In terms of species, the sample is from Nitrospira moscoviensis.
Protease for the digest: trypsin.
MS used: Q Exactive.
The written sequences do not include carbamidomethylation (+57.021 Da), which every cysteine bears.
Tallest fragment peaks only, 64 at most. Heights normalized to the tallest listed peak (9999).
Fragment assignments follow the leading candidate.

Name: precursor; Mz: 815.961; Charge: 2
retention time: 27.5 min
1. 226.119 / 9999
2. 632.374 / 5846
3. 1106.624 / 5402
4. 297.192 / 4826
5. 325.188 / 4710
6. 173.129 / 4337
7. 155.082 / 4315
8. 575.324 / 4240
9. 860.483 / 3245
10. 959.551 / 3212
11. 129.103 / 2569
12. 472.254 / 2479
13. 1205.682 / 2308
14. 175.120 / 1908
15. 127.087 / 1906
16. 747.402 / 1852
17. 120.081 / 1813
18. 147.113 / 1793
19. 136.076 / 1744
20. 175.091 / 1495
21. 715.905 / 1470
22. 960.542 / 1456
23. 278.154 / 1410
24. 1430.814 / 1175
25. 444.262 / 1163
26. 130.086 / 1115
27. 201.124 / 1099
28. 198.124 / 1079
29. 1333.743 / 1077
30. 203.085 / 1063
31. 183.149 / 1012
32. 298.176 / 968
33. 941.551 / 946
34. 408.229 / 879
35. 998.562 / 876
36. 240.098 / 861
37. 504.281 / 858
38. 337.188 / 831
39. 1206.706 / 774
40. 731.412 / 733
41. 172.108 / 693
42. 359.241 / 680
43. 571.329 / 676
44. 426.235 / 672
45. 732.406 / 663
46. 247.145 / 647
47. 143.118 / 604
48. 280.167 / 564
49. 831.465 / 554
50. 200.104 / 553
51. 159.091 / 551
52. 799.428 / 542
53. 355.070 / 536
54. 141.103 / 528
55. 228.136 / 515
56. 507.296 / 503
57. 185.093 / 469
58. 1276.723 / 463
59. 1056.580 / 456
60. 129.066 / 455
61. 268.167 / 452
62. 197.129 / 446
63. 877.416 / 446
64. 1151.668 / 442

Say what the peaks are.
y1 +K 147.113
y5 632.374
y6 +D 747.402
y7 +L 860.483
y8 +V 959.551
y9 +F 1106.624
y10 +V 1205.682
y11 +A 1276.723
y12 +G 1333.743
y13 +P 1430.814
y13²⁺ 715.905
b2 +SL 201.124
b3 +P 298.176
b5 +GA 426.235
y1-H2O 129.103
y1-NH3 130.086
y8-H2O 941.551
b3-H2O 280.167
b4-H2O 337.188
b5-H2O 408.229
b6-H2O 507.296
a2 173.129
internal PGA 226.119
internal GAV 228.136
internal LPG 268.167
internal PGAV 325.188
internal DTRV 472.254
immonium F 120.081

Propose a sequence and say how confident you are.
SLPGAVFVLDTRVEK
ID confidence: 0.99
Could also be: -

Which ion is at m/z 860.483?
At m/z 860.483 the ion is y7, which denotes the last 7 residues (LDTRVEK), charge 1+.

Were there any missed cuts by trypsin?
Missed after R12; count 1.

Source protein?
Small ribosomal subunit protein uS2 (rpsB, A0A0K2GB56), residues 156 to 170.